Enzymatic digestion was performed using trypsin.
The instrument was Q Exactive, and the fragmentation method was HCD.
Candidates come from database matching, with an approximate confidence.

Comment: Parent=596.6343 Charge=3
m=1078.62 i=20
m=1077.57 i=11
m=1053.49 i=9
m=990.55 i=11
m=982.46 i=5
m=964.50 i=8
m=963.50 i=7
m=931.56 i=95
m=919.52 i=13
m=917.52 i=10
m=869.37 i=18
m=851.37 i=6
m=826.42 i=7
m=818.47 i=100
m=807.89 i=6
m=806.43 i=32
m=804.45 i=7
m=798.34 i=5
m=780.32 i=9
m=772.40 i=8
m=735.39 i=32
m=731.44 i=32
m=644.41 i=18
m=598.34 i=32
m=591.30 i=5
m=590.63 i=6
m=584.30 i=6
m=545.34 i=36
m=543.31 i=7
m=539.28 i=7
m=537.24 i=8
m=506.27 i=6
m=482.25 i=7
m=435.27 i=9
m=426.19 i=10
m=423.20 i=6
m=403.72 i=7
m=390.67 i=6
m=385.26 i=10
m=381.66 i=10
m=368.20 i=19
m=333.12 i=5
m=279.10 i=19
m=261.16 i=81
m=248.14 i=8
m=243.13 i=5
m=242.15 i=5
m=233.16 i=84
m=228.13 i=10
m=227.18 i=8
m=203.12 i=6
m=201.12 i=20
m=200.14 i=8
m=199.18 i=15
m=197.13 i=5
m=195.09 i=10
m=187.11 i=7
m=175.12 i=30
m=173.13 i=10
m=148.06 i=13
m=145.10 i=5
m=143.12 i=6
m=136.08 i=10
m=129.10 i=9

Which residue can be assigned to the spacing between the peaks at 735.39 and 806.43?
The observed gap, 71.04, agrees with the residue mass of alanine (A), 71.04.

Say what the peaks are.
136.08 = Imm-Y | 175.12 = y1 | 195.09 = b2 | 368.20 = y5(2+) | 390.67 = b8-18(2+) | 403.72 = y6(2+) | 423.20 = b4 | 426.19 = b9-18(2+) | 435.27 = y3 | 537.24 = b5 | 590.63 = p-18(3+) | 598.34 = y4 | 735.39 = y5 | 780.32 = b8-18 | 798.34 = b8 | 806.43 = y6 | 851.37 = b9-18 | 869.37 = b9 | 919.52 = y7 | 982.46 = b10 | 990.55 = y8 | 1053.49 = b11 | 1077.57 = y9

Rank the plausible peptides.
HGDLNSSSALAHYLFR
Confidence: 99%

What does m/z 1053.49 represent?
The peak at m/z 1053.49 belongs to b11, i.e. the first 11 residues (HGDLNSSSALA), charge 1+.

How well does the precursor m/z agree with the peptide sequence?
+3.3 ppm, based on a calculated m/z of 596.6323.

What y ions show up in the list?
y1, y3, y4, y5, y6, y7, y8 and y9.

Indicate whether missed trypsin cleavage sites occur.
No missed sites.